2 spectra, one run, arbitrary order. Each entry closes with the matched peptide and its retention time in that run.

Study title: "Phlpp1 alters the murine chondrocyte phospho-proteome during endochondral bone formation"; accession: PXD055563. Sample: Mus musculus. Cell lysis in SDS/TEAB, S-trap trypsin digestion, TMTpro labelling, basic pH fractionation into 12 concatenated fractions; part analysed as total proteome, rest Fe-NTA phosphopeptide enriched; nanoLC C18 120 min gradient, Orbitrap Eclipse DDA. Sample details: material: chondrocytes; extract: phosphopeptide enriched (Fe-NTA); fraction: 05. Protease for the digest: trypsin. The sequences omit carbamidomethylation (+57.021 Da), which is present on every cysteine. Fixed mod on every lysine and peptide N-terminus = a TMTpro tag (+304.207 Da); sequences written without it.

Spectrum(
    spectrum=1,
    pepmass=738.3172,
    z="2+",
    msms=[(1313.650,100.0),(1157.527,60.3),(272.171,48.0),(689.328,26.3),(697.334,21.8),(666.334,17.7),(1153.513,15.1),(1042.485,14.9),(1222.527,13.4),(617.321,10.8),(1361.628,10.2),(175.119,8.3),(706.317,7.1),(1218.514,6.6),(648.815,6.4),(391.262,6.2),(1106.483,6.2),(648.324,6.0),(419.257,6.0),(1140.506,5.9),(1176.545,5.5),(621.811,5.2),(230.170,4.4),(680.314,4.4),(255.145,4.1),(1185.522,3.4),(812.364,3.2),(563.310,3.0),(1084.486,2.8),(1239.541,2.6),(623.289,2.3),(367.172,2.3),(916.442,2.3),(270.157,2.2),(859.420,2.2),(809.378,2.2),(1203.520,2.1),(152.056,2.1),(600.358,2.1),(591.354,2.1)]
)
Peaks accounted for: 175.12 y1, 272.17 y2, 419.26 b1, 809.38 b4, 255.15 y2-NH3, 697.33 y8-H3PO4, 812.36 y9-H3PO4, 617.32 b3-CH4SO, 859.42 b6-CH4SO, 916.44 b7-CH4SO, 1106.48 b9-H3PO4, 1203.52 b10-H3PO4, 391.26 a1, 689.33 parent-H3PO4++, 706.32 parent-CH4SO++
Best candidate: NM(ox)DQGGGGS(ph)PR
Est. probability: 99%
Recorded at 18.2 min

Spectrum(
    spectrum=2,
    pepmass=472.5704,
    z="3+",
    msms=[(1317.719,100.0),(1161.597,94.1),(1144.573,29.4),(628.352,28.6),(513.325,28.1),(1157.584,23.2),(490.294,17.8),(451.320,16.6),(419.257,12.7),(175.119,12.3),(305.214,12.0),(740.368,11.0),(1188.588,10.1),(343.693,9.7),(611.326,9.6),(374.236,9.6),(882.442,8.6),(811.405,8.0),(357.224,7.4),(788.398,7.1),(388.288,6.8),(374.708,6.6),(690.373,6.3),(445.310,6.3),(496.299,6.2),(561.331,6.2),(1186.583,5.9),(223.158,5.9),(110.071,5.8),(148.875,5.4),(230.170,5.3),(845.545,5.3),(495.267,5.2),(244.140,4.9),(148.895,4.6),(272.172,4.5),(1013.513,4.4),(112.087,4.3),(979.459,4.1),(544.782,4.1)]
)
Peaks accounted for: 175.12 y1, 419.26 b1, 490.29 b2, 561.33 b3, 690.37 b4, 244.14 y2-H3PO4, 357.22 y3-H3PO4, 513.33 y4-H3PO4, 628.35 y5-H3PO4, 112.09 imm(R-NH3), 305.21 cleaved tag
Best candidate: NAAEDRIS(ph)R
Est. probability: 99%
Recorded at 30.7 min